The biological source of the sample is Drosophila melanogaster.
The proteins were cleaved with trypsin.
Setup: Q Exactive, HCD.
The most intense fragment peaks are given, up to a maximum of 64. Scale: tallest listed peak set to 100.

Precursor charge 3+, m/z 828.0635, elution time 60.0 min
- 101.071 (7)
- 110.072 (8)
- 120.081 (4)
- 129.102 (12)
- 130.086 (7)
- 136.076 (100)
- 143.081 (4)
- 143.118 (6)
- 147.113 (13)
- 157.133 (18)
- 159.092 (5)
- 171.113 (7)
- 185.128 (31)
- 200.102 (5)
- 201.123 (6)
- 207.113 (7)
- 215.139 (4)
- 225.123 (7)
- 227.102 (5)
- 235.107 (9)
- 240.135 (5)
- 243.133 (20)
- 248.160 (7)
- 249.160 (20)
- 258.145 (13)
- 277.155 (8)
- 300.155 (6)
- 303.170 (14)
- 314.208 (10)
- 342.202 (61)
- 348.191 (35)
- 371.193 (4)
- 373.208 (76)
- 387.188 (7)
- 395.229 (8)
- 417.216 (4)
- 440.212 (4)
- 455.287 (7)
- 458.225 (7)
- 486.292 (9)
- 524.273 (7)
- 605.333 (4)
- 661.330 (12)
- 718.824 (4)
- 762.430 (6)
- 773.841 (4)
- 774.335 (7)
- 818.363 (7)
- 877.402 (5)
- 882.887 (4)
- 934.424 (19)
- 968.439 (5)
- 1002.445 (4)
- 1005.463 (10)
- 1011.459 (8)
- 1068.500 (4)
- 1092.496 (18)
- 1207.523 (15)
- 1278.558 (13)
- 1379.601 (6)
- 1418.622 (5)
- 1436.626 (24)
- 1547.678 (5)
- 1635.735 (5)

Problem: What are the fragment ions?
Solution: 147.113 -> y1 +K; 248.160 -> y2 +T; 395.229 -> y3 +F; 524.273 -> y4 +E; 661.330 -> y5 +H; 877.402 -> y7 +SE; 934.424 -> y8 +G; 1005.463 -> y9 +A; 1092.496 -> y10 +S; 1207.523 -> y11 +D; 1278.558 -> y12 +A; 1379.601 -> y13 +T; 1436.626 -> y14 +G; 718.824 -> y14^2; 1635.735 -> y16 +AQ; 818.363 -> y16^2; 882.887 -> y17^2 +E; 1011.459 -> y20^2 +SGL; 185.128 -> b2 +IA; 348.191 -> b3 +Y; 605.333 -> b6 +LSG; 129.102 -> y1-18; 130.086 -> y1-17; 1418.622 -> y14-18; 773.841 -> y15-18^2; 774.335 -> y15-17^2; 1002.445 -> y20-18^2; 157.133 -> a2; 143.118 -> int. GL-28; 171.113 -> int. GL; 200.102 -> int. AQ; 201.123 -> int. LS; 207.113 -> int. AY-28; 215.139 -> int. LE-28; 225.123 -> int. LE-18; 235.107 -> int. AY; 240.135 -> int. LSG-18; 243.133 -> int. LE; 249.160 -> int. YL-28; 258.145 -> int. LSG; 277.155 -> int. YL; 300.155 -> int. GLE; 371.193 -> int. GLEA; 387.188 -> int. SGLE; 101.071 -> imm Q; 110.072 -> imm H; 120.081 -> imm F; 136.076 -> imm Y

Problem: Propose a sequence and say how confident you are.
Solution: IAYLSGLEAQGTADSAGSEHEFTK
Est. probability: 0.99
Other possibilities: none

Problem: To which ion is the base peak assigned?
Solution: m/z 136.076 represents imm Y, namely the immonium ion of tyrosine.

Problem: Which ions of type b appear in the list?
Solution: b2, b3 and b6.